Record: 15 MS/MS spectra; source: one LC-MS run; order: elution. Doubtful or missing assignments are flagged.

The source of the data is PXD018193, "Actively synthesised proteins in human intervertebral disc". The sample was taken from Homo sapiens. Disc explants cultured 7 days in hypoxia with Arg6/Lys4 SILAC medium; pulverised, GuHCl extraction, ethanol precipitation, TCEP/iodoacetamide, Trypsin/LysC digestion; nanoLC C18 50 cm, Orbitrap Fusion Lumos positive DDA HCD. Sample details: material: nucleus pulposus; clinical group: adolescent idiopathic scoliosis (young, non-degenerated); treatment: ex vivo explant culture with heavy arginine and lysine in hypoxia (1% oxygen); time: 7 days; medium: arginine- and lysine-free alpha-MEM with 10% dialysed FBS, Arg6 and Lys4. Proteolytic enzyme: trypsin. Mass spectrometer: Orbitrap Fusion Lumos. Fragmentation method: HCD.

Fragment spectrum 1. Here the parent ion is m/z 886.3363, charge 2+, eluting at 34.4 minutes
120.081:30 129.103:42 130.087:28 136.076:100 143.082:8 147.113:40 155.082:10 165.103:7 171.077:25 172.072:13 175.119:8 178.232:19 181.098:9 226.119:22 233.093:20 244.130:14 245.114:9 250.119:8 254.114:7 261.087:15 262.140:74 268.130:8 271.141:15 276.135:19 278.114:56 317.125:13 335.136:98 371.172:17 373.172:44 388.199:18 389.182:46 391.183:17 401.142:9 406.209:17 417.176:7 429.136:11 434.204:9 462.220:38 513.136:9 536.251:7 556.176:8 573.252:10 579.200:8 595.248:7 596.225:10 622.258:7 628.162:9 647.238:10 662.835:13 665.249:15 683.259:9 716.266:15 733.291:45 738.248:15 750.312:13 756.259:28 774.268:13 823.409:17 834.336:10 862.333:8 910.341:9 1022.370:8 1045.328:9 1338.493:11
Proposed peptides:
* YNGVFQEC(cam)C(cam)QAEDK and an aluminium ion in place of three protons (+23.958 Da), position not fixed by the fragments - good, 90%
Annotation: immonium F at 120.08, y(1)-H2O at 129.10, y(1)-NH3 at 130.09, immonium Y at 136.08, y(1) at 147.11, internal-NG at 172.07, y(2)-H2O at 244.13, y(2)-NH3 at 245.11, a(2) at 250.12, b(2)-NH3 at 261.09, y(2) at 262.14, internal-NGV at 271.14, internal-FQ at 276.14, b(2) at 278.11, b(3)-H2O at 317.13, b(3) at 335.14, y(3)-H2O at 373.17, y(3) at 391.18, a(4) at 406.21, b(4)-NH3 at 417.18, internal-FQE(al) at 429.14, b(4) at 434.20, y(4) at 462.22, y(5)-NH3 at 573.25, y(6)-NH3 at 733.29, y(6) at 750.31, a(7) at 834.34, b(7) at 862.33, y(7) at 910.34, b(8) at 1022.37, y(8)-H2O at 1045.33

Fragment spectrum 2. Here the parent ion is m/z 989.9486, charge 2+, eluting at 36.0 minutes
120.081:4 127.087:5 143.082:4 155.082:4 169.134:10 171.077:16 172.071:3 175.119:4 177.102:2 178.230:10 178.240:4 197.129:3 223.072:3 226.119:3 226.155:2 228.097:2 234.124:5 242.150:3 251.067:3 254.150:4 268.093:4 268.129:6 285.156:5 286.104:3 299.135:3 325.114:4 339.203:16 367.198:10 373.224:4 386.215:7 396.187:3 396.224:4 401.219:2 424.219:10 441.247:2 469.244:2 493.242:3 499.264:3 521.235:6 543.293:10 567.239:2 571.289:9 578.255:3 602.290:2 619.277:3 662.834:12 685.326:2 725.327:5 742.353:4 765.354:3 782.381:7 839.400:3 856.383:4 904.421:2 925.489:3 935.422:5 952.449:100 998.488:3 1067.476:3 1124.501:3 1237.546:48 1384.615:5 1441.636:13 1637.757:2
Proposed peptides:
* GNP(ox)GPVGFP(ox)GDP(ox)GPP(ox)GEGGPR - fair, 75%
Annotation: immonium F at 120.08, internal-GP-CO at 127.09, internal-P(ox)G-CO at 143.08, internal-GP at 155.08, internal-PV-CO at 169.13, internal-P(ox)G at 171.08, b(2) at 172.07, y(1) at 175.12, internal-PV at 197.13, internal-NP(ox) at 228.10, internal-GPV at 254.15, b(3)-NH3 at 268.09, internal-P(ox)GP at 268.13, internal-P(ox)GD at 286.10, b(4)-NH3 at 325.11, internal-P(ox)GPV at 367.20, y(4) at 386.22, internal-PVGF at 401.22, internal-P(ox)GPVG at 424.22, b(6)-NH3 at 521.24, internal-P(ox)GPP(ox)GE at 567.24, internal-P(ox)GPVGF at 571.29, b(7)-NH3 at 578.26, y(13)²⁺ at 619.28, y(7) at 685.33, b(8)-NH3 at 725.33, b(8) at 742.35, y(8)-NH3 at 765.35, y(8) at 782.38, y(9) at 839.40, y(19)²⁺ at 904.42, y(10)-NH3 at 935.42, y(10) at 952.45, y(11) at 1067.48, y(12) at 1124.50, y(13) at 1237.55, y(14) at 1384.62, y(15) at 1441.64, y(17) at 1637.76

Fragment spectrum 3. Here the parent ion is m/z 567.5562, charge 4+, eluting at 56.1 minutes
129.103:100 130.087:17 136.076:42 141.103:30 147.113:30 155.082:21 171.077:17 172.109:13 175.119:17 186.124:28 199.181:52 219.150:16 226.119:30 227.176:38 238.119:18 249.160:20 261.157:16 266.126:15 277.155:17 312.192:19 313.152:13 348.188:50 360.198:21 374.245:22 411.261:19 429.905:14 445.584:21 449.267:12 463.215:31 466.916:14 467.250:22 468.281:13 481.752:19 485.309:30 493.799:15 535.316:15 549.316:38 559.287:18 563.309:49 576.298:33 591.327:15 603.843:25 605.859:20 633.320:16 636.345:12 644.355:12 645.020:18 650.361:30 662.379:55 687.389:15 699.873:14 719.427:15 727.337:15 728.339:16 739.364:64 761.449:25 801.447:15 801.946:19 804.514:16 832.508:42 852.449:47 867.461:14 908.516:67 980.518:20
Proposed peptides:
* (carb)-KM(ox)PPRVPTAIHQLYLDSNK - speculative, 30%
* (carb)-KMP(ox)PRVPTAIHQLYLDSNK - speculative, 20%
* (carb)-KMPP(ox)RVPTAIHQLYLDSNK - speculative, 20%
* (carb)-KMPPRVP(ox)TAIHQLYLDSNK - speculative, 20%
Annotation (best match): y(1)-H2O at 129.10, y(1)-NH3 at 130.09, immonium Y at 136.08, y(1) at 147.11, b(1) at 172.11, y(2) at 261.16, y(3) at 348.19, b(11)³⁺ at 429.91, y(4) at 463.22, y(8)-H2O²⁺ at 481.75, y(9)²⁺ at 559.29, y(5) at 576.30, b(11)²⁺ at 644.36, y(17)³⁺ at 650.36, b(12)-NH3²⁺ at 699.87, y(6) at 739.36, y(7) at 852.45

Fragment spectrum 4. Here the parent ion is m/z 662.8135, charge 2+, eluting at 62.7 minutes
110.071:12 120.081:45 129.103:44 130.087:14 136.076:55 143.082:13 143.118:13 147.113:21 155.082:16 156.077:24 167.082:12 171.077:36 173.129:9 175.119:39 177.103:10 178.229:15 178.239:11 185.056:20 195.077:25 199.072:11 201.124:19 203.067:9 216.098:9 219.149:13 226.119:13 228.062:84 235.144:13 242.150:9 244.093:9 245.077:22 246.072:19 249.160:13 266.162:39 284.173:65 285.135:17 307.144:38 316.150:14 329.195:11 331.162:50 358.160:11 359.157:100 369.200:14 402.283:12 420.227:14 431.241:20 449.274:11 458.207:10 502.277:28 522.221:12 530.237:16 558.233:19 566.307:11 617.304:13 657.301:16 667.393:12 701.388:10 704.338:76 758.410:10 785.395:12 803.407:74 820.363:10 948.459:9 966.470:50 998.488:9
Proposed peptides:
* (carb)-SDLYVSDAFHK - good, 90%
Annotation: immonium H at 110.07, immonium F at 120.08, y(1)-H2O at 129.10, y(1)-NH3 at 130.09, immonium Y at 136.08, y(1) at 147.11, internal-SD-H2O at 185.06, internal-SD at 203.07, b(2)-H2O at 228.06, b(2) at 246.07, y(2)-H2O at 266.16, y(2) at 284.17, internal-FH at 285.14, a(3) at 331.16, b(3) at 359.16, y(3) at 431.24, y(4) at 502.28, b(4) at 522.22, y(5) at 617.30, y(6) at 704.34, y(7)-H2O at 785.40, y(7) at 803.41, y(8)-H2O at 948.46, y(8) at 966.47

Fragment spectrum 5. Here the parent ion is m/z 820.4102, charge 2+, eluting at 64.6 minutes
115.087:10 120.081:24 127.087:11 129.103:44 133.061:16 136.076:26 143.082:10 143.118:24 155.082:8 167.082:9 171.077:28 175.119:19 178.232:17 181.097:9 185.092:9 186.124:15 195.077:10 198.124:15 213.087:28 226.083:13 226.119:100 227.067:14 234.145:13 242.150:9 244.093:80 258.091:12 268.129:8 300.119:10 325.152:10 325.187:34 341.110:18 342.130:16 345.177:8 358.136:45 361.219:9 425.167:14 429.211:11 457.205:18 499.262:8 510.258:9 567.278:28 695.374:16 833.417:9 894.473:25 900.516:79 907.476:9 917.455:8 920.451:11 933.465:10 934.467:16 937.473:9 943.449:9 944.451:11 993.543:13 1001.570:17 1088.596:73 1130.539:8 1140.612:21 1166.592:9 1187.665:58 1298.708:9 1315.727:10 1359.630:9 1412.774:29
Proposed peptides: unidentified

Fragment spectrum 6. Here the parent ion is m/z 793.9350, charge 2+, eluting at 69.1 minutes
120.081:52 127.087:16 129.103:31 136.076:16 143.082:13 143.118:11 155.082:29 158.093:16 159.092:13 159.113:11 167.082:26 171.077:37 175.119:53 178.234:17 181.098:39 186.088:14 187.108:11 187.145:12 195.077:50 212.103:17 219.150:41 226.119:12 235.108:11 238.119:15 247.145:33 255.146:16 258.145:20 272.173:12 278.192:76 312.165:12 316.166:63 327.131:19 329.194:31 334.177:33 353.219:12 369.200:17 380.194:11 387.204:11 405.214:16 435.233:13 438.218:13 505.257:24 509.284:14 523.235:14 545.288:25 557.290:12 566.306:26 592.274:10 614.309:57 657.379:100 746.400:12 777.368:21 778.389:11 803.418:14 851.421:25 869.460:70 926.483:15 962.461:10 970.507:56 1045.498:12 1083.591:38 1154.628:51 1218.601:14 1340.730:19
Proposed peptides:
* VFSVAITPDHLEPR(+6) - firm, 99%
Annotation: immonium F at 120.08, a(2) at 219.15, b(2) at 247.15, internal-SVA at 258.15, y(2) at 278.19, b(3)-H2O at 316.17, b(3) at 334.18, internal-HLE at 380.19, internal-FSVA at 405.21, y(7)²⁺ at 435.23, internal-PDHLE at 592.27, y(5) at 657.38, y(7) at 869.46, y(8) at 970.51, y(9) at 1083.59, y(10) at 1154.63, y(12) at 1340.73

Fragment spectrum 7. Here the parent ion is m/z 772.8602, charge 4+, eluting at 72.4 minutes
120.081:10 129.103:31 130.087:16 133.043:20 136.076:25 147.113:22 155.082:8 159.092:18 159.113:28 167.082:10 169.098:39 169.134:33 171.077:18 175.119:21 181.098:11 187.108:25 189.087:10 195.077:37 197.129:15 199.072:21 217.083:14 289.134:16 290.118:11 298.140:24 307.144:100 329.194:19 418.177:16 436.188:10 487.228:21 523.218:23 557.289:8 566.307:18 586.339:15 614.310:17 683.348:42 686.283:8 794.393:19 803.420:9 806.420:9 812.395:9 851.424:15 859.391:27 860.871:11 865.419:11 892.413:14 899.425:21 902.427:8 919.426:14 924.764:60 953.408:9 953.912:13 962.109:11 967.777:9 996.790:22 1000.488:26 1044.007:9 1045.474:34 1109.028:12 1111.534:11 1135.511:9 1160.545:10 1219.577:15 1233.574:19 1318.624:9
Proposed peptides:
* VSEPVSAGRDAIWTERPFNSDSYSEC(cam)K picked at isotope +1 - good, 90%
Annotation: immonium F at 120.08, y(1)-H2O at 129.10, y(1)-NH3 at 130.09, immonium C(cam) at 133.04, immonium Y at 136.08, y(1) at 147.11, immonium W at 159.09, a(2) at 159.11, b(2)-H2O at 169.10, internal-PV-CO at 169.13, b(2) at 187.11, internal-SE-CO at 189.09, internal-PV at 197.13, internal-SE-H2O at 199.07, internal-SE at 217.08, y(2)-H2O at 289.13, y(2)-NH3 at 290.12, b(3)-H2O at 298.14, y(2) at 307.14, y(3)-H2O at 418.18, y(3) at 436.19, y(4) at 523.22, y(5) at 686.28, y(22)³⁺ at 859.39, y(23)³⁺ at 892.41, y(24)³⁺ at 924.76, y(15)²⁺ at 953.41, y(15)²⁺ M+1 at 953.91, y(25)³⁺ at 967.78, y(26)³⁺ at 996.79, y(17)²⁺ at 1045.47

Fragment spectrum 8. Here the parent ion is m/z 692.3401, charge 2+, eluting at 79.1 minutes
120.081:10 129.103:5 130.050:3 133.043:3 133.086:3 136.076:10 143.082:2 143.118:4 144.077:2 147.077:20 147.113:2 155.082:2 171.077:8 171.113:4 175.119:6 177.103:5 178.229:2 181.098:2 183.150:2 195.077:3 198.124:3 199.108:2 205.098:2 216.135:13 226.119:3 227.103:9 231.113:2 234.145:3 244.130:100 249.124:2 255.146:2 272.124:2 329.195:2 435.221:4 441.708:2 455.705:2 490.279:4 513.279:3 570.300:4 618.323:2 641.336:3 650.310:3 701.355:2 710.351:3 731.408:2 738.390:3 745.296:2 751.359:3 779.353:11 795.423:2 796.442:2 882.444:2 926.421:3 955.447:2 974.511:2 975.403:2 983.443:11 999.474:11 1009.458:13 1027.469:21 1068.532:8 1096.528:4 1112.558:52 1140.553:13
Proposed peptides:
* (cam)-RYIC(cam)EFTIPQ - fair, 70%
Annotation: immonium F at 120.08, y(1)-NH3 at 130.05, immonium C(cam) at 133.04, immonium Y at 136.08, y(1) at 147.08, y(2)-H2O at 226.12, y(2)-NH3 at 227.10, internal-FT-H2O at 231.11, y(2) at 244.13, internal-FT at 249.12, b(3) at 490.28, b(4) at 650.31, a(5) at 751.36, b(5) at 779.35, b(6) at 926.42, a(7) at 999.47, b(7)-H2O at 1009.46, b(7) at 1027.47, a(8) at 1112.56, b(8) at 1140.55

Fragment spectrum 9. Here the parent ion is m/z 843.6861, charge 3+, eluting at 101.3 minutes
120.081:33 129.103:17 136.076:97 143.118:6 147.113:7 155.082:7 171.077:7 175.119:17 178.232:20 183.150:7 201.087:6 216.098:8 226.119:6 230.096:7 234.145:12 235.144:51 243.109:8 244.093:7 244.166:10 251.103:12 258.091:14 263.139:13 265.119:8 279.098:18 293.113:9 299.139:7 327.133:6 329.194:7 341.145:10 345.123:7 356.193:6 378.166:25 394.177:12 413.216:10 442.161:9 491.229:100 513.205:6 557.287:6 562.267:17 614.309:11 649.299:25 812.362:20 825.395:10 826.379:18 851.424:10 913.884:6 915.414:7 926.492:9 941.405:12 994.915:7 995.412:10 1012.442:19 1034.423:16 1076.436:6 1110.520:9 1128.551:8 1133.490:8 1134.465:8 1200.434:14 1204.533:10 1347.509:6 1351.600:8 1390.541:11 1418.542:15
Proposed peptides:
* VYDYYETDEFAVAEYSAPC(cam)SK plus a sodium ion in place of a proton (+21.982 Da), site not determined - good, 90%
Annotation: immonium F at 120.08, y(1)-H2O at 129.10, immonium Y at 136.08, y(1) at 147.11, internal-PC(cam)-CO at 230.10, y(2) at 234.15, a(2) at 235.14, internal-YS at 251.10, internal-PC(cam) at 258.09, b(2) at 263.14, internal-YE-CO at 265.12, internal-YD at 279.10, internal-YE at 293.11, internal-YY-CO at 299.14, internal-YY at 327.13, internal-PC(cam)S at 345.12, b(3) at 378.17, y(3) at 394.18, internal-YDY at 442.16, y(4) at 491.23, y(5) at 562.27, y(6) at 649.30, y(7) at 812.36, y(17)²⁺ at 994.92, y(17)²⁺ M+1 at 995.41, y(9) at 1034.42, y(10) at 1133.49, y(11) at 1204.53, y(12) at 1351.60

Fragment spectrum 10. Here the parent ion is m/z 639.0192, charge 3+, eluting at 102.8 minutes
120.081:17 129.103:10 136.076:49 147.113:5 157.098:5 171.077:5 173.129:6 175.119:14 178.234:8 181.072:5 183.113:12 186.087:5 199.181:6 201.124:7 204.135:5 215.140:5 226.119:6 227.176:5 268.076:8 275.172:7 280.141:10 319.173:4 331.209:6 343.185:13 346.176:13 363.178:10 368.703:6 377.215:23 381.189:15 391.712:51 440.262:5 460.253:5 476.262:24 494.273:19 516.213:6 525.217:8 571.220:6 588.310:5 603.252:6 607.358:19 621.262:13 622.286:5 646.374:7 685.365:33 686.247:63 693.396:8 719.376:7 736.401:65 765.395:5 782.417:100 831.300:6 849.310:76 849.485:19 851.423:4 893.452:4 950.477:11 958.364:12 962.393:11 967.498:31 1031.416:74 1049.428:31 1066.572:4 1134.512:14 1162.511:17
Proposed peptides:
* (carb)-HVTIIELVGQPPQEVGR - good, 90%
Annotation: internal-VG-CO at 129.10, internal-VG at 157.10, internal-VT-CO at 173.13, y(1) at 175.12, b(1) at 181.07, internal-VT-H2O at 183.11, internal-GQ at 186.09, internal-II-CO at 199.18, internal-VT at 201.12, internal-TI at 215.14, internal-QP at 226.12, internal-II at 227.18, b(2) at 280.14, y(3) at 331.21, y(6)²⁺ at 343.19, b(3)-H2O at 363.18, b(6)²⁺ at 368.70, b(3) at 381.19, y(7)²⁺ at 391.71, y(4) at 460.25, b(4)-H2O at 476.26, b(4) at 494.27, y(5) at 588.31, b(5) at 607.36, y(6) at 685.37, b(6) at 736.40, y(7)-NH3 at 765.40, y(7) at 782.42, b(7) at 849.49, y(8)-NH3 at 893.45, y(9)-NH3 at 950.48, y(9) at 967.50, y(10) at 1066.57

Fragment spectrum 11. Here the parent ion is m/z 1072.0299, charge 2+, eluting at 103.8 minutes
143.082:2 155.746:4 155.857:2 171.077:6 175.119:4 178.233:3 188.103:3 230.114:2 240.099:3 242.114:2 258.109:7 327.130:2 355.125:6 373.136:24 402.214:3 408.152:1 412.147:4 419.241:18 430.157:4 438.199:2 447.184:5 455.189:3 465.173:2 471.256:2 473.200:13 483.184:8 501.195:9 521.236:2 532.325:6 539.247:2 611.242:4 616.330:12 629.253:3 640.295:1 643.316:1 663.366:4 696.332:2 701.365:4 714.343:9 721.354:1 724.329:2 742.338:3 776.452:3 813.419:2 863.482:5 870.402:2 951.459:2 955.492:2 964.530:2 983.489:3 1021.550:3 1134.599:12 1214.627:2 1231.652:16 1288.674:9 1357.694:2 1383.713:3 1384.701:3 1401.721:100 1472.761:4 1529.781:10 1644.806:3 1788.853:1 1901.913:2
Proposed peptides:
* AGLP(ox)GSDGAP(ox)GPP(ox)GTSLMLPFR - good, 90%
Annotation: internal-P(ox)G-CO at 143.08, internal-P(ox)G at 171.08, y(1) at 175.12, internal-P(ox)GS-H2O at 240.10, internal-GAP(ox) at 242.11, internal-P(ox)GS at 258.11, internal-P(ox)GSD at 373.14, y(3)-NH3 at 402.21, y(3) at 419.24, internal-P(ox)GSDG at 430.16, internal-P(ox)GPP(ox)G at 438.20, internal-P(ox)GSDGA at 501.20, y(4) at 532.33, internal-P(ox)GPP(ox)GT at 539.25, y(11)²⁺ at 616.33, y(5) at 663.37, y(13)²⁺ at 701.37, a(9) at 714.34, b(9)-H2O at 724.33, b(9) at 742.34, y(6) at 776.45, y(7) at 863.48, y(19)²⁺ at 951.46, y(8) at 964.53, y(9) at 1021.55, y(10) at 1134.60, y(11)-NH3 at 1214.63, y(11) at 1231.65, y(12) at 1288.67, y(13)-H2O at 1383.71, y(13)-NH3 at 1384.70, y(13) at 1401.72, y(14) at 1472.76, y(15) at 1529.78, y(16) at 1644.81, y(18) at 1788.85, y(19) at 1901.91

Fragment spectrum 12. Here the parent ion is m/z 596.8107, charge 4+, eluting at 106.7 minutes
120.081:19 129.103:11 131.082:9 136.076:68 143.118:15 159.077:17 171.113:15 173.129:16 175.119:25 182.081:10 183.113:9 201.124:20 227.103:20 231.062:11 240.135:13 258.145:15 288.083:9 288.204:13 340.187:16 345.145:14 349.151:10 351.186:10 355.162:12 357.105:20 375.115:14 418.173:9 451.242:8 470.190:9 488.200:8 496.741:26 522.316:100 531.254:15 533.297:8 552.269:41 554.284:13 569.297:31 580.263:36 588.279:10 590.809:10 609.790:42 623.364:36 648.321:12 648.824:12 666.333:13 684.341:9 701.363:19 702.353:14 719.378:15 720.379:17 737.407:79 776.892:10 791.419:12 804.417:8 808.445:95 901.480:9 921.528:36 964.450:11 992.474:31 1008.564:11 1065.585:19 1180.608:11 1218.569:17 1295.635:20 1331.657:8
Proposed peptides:
* LGLSFNSISAVDN(deam)GSLANTPHLR - good, 95%
Annotation: immonium F at 120.08, internal-SA-CO at 131.08, a(2) at 143.12, internal-SA at 159.08, b(2) at 171.11, internal-LS-CO at 173.13, y(1) at 175.12, internal-LS-H2O at 183.11, internal-LS at 201.12, internal-DN(deam) at 231.06, internal-GLS-H2O at 240.14, internal-GLS at 258.15, internal-DN(deam)G at 288.08, y(2) at 288.20, internal-SFN at 349.15, internal-DN(deam)GS at 375.12, y(4) at 522.32, y(10)²⁺ at 533.30, y(21)⁴⁺ at 554.28, y(11)²⁺ at 590.81, y(5) at 623.36, y(12)²⁺ at 648.32, y(12)²⁺ M+1 at 648.82, b(7)-H2O at 701.36, b(7)-NH3 at 702.35, b(7) at 719.38, y(6)-NH3 at 720.38, y(6) at 737.41, y(15)²⁺ at 776.89, y(7)-NH3 at 791.42, y(7) at 808.45, b(9)-H2O at 901.48, y(8) at 921.53, y(9) at 1008.56, y(10) at 1065.59, y(11) at 1180.61, y(12) at 1295.64

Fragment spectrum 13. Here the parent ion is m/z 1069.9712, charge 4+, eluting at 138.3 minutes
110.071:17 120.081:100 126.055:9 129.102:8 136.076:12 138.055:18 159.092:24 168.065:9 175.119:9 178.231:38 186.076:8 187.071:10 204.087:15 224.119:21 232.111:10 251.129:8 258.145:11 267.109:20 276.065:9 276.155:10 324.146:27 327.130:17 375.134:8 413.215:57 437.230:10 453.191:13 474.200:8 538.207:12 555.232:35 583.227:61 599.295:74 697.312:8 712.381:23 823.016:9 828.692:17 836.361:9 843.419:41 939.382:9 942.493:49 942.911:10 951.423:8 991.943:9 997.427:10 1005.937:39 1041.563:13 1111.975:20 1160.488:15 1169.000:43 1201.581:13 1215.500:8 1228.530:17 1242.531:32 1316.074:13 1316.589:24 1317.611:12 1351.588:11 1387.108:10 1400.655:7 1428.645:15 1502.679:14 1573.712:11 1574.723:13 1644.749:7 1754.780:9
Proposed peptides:
* WSDGHPMQFENWRPNQPDNFFAAGEDC(cam)VVMIWHEK picked at isotope +2 - firm, 99%
Annotation: immonium H at 110.07, immonium F at 120.08, y(1)-H2O at 129.10, immonium W at 159.09, internal-GE at 187.07, y(2)-H2O at 258.15, internal-HE at 267.11, internal-DC(cam) at 276.07, y(2) at 276.16, internal-WH at 324.15, internal-PDN at 327.13, internal-DC(cam)V at 375.13, y(3) at 413.22, internal-IWH at 437.23, internal-WHE at 453.19, internal-PDNF at 474.20, a(5) at 555.23, b(5) at 583.23, y(4) at 599.30, y(5) at 712.38, b(20)³⁺ at 828.69, b(13)²⁺ at 836.36, y(6) at 843.42, b(8) at 939.38, y(7) at 942.49, b(16)-NH3²⁺ at 997.43, b(16)²⁺ at 1005.94, y(8) at 1041.56, b(18)²⁺ at 1111.98, b(19)-NH3²⁺ at 1160.49, b(19)²⁺ at 1169.00, y(9) at 1201.58, b(10) at 1215.50, b(20)²⁺ at 1242.53, b(21)²⁺ at 1316.07, b(22)²⁺ at 1351.59, b(23)²⁺ at 1387.11, y(11)-NH3 at 1428.65, y(12) at 1502.68, y(13) at 1573.71, y(13) M+1 at 1574.72, y(14) at 1644.75

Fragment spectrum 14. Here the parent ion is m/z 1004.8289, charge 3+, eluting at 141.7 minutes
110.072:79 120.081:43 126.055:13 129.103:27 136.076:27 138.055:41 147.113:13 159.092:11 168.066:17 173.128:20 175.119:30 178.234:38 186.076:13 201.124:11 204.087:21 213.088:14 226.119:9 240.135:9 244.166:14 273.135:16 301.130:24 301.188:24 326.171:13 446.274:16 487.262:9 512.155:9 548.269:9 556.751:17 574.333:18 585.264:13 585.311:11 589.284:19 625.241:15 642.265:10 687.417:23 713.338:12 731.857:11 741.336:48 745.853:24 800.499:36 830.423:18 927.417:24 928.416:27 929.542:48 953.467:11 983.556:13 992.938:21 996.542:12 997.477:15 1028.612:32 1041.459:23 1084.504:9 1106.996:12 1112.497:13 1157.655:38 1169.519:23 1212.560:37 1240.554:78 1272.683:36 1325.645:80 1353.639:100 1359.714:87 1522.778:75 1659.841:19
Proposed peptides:
* C(pyrocam)DRNLVWNAGALHYSDEVEIIQGLTR - fair, 70%
Annotation: immonium H at 110.07, immonium Y at 136.08, immonium W at 159.09, y(1) at 175.12, internal-WN-CO at 273.14, internal-WN at 301.13, y(4) at 446.27, b(4)-NH3 at 512.16, b(9)²⁺ at 556.75, y(5) at 574.33, b(10)²⁺ at 585.26, b(5)-NH3 at 625.24, b(5) at 642.27, y(6) at 687.42, a(6) at 713.34, b(6) at 741.34, b(13)²⁺ at 745.85, y(7) at 800.50, y(14)²⁺ at 830.42, b(7) at 927.42, b(16)²⁺ at 928.42, y(8) at 929.54, b(17)²⁺ at 992.94, y(9) at 1028.61, b(8) at 1041.46, a(9) at 1084.50, b(19)²⁺ at 1107.00, b(9) at 1112.50, y(10) at 1157.66, b(10) at 1169.52, a(11) at 1212.56, b(11) at 1240.55, y(11) at 1272.68, a(12) at 1325.65, b(12) at 1353.64, y(12) at 1359.71, y(13) at 1522.78, y(14) at 1659.84

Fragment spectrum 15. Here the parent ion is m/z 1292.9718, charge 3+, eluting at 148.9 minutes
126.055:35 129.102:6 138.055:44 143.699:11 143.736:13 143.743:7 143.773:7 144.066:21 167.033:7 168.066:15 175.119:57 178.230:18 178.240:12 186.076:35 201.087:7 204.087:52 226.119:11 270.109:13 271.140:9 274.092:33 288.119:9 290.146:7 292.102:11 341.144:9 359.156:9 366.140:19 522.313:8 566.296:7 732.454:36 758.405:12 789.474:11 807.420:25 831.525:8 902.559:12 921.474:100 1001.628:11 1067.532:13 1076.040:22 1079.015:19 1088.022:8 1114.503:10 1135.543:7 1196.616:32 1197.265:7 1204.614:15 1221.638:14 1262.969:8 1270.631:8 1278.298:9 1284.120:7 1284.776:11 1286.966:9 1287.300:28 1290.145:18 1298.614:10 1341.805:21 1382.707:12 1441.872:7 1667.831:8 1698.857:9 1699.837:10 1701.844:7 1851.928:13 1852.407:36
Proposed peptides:
* GTEAVGSTFLEAIPMSLPPDVEFNRPFLC(cam)ILYDR, carrying a sodium ion in place of a proton (+21.982 Da) at an undetermined site - tentative, 40%
Annotation: y(1) at 175.12, b(3)-H2O at 270.11, b(3) at 288.12, y(2) at 290.15, b(4)-H2O at 341.14, b(4) at 359.16, y(4) at 566.30, y(12)²⁺ at 807.42, y(14)²⁺ at 921.47, y(17)-NH3²⁺ at 1067.53, y(17)²⁺ at 1076.04, b(11) at 1114.50, y(9) at 1196.62, y(31)³⁺ at 1197.27, a(13) at 1270.63, prec-H2O³⁺ at 1286.97, prec-NH3³⁺ at 1287.30, y(21)²⁺ at 1290.15, b(13) at 1298.61, y(29)-NH3²⁺ at 1701.84